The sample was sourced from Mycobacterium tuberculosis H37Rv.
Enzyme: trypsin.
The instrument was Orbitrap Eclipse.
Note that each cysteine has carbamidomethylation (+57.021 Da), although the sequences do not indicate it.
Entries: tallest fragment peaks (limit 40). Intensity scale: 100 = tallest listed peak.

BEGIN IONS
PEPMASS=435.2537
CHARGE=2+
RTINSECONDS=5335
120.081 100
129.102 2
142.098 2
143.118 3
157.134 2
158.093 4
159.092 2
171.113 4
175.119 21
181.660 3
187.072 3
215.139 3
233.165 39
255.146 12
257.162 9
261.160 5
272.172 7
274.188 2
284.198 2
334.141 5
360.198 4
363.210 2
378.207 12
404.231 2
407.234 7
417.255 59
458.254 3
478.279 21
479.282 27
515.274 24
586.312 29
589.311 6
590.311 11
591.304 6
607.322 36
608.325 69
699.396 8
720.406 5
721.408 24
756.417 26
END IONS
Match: LGLAGWPR
Assignment confidence: 99%
Theoretical neutral mass: 868.4919 Da; Explained intensity: 24%; Bonds covered: 7 of 7; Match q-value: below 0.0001
Peak identities:
a2: 143.118
y1-NH3: 158.093
imm(W): 159.092
b2: 171.113
y1: 175.119
y2-NH3: 255.146
y2: 272.172
b3: 284.198
y3: 458.254
y4: 515.274
y5: 586.312
y6: 699.396
y7: 756.417